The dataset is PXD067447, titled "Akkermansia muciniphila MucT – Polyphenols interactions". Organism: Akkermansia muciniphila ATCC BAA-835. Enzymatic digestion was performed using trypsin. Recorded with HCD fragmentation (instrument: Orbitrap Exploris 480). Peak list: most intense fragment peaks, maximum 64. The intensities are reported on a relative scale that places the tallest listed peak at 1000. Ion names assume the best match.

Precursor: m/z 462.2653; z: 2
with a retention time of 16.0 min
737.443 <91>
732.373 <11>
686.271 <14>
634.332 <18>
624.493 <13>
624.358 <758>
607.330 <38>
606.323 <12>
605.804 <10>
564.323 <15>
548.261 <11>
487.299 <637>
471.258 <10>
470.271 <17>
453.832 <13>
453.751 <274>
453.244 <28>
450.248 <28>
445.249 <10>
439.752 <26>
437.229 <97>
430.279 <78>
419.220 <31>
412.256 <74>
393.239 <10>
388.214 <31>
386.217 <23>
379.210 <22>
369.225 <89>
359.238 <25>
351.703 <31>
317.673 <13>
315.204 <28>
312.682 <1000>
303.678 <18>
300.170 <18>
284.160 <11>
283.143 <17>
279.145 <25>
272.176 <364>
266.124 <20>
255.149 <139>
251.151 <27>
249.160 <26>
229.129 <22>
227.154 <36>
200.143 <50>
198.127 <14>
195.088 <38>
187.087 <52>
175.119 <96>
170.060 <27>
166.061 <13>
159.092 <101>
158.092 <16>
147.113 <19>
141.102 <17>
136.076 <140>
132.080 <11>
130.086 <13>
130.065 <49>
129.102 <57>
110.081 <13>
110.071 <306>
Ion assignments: {"175.119": "y(1)", "359.238": "y(3)", "430.279": "y(4)", "487.299": "y(5)", "624.358": "y(6)", "312.682": "y(6)++", "737.443": "y(7)", "369.225": "y(7)++", "300.170": "b(2)", "437.229": "b(3)", "158.092": "y(1)-NH3", "229.129": "y(2)-NH3", "470.271": "y(5)-NH3", "607.330": "y(6)-NH3", "419.220": "b(3)-H2O", "272.176": "a(2)", "453.751": "precursor-NH3++", "195.088": "int HG", "251.151": "int IH", "266.124": "int HGA", "379.210": "int IHGA", "110.071": "immonium H", "159.092": "immonium W"}
Top candidate: WIHGALAR
Chance of being right: 99%
PTMs: none
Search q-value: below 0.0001
Protein: Lipoate-protein ligase A-like protein (Amuc_1526, B2ULG0)
Protein positions: 118-125
Species: Akkermansia muciniphila
Precursor neutral mass: 922.516 Da